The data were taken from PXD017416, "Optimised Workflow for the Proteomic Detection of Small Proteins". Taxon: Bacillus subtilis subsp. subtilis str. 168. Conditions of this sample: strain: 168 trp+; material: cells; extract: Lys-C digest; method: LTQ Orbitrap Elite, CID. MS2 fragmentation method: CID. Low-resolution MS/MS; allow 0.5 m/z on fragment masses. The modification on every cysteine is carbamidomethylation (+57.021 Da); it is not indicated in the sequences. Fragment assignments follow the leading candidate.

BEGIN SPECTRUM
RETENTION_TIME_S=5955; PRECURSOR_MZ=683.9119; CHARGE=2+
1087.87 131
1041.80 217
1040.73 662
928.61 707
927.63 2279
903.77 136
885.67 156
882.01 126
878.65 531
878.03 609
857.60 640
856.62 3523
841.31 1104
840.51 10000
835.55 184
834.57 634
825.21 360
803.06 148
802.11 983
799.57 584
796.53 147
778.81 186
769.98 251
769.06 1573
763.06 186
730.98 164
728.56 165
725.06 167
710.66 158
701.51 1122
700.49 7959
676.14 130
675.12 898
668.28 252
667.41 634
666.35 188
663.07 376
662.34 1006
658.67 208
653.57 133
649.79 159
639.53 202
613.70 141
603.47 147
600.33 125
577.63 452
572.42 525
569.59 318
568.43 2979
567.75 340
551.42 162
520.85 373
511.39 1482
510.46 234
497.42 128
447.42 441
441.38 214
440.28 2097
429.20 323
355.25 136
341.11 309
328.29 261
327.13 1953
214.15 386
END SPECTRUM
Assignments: 447.42 y4, 603.47 y6, 700.49 y7, 799.57 y8, 856.62 y9, 927.63 y10, 1040.73 y11, 520.85 y11²⁺, 577.63 y12²⁺, 214.15 b2, 327.13 b3, 440.28 b4, 511.39 b5, 568.43 b6, 667.41 b7, 639.53 a7, 675.12 parent-H2O²⁺, 441.38 b4+i, 569.59 b6+i, 668.28 b7+i, 701.51 y7+i, 857.60 y9+i, 928.61 y10+i, 1041.80 y11+i
Possible sequences:
  [Carbamyl]-GILLAGVPGVSRGK (good)
Elemental formula: C60H107N19O17
Monoisotopic mass: 1365.8092 Da
Mass error: +0.0 ppm
Bonds covered: 8 of 13
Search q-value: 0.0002
Source protein: Alanine dehydrogenase (ald, Q08352)
Residues: 155-168
Observed mass: 1365.809 Da
Stretches of unproven order: G1-I2, G9-V10, S11-K14